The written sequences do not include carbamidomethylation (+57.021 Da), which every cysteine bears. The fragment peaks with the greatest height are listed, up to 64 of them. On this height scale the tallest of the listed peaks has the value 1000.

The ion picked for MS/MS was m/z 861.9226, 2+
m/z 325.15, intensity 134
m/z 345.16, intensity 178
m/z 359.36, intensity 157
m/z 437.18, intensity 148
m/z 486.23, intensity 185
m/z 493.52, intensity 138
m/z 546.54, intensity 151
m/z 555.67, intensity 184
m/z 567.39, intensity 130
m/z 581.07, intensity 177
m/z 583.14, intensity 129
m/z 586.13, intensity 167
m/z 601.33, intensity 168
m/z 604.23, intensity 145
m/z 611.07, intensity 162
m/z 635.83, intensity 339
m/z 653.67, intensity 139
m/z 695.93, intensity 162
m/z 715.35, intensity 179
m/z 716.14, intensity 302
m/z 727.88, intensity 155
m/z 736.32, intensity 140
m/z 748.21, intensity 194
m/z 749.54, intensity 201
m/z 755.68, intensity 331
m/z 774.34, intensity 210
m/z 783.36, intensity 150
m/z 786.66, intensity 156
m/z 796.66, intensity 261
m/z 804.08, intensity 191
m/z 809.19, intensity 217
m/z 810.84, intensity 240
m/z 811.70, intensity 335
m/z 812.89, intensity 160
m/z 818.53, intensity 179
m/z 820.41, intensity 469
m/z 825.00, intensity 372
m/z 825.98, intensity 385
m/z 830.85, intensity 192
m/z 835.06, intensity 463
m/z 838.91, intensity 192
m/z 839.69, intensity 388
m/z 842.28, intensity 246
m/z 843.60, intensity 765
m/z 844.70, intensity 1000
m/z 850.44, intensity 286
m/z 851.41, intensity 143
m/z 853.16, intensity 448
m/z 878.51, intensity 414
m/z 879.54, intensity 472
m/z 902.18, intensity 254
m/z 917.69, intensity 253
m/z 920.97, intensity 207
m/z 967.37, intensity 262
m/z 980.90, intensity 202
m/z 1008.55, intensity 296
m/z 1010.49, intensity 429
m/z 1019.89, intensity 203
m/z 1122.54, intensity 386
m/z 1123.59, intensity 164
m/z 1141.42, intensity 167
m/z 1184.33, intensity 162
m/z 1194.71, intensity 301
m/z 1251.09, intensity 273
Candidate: LDDEGALMYDAAVALR (confidence 99%)
Mods: none; Mass error: +0.7 ppm; Explained intensity: 16%; Backbone bonds with an ion: 6 of 15; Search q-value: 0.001; Protein's organism: Ceratopteris richardii; Order not fixed by the main ion series: L1-D2, D3-A6, L7-M8, D10-A11, A12-V13, A14-R16
What each peak is:
* 359.36 = y3+
* 601.33 = b6+
* 715.35 = y7+
* 748.21 = y14++
* 853.16 = precursor-H2O++
* 878.51 = y8+
* 1008.55 = b9+
* 1122.54 = y10+
* 1194.71 = b11+

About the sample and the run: The sample was sourced from Ceratopteris richardii. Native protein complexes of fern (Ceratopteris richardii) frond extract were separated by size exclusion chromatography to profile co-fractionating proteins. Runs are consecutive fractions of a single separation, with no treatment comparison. Experimental condition: run type: fraction series; material: frond extract; extract: native extract, size exclusion chromatography. Digested with trypsin. Recorded on Orbitrap Fusion. The fragment scans are low resolution (about ±0.5 m/z).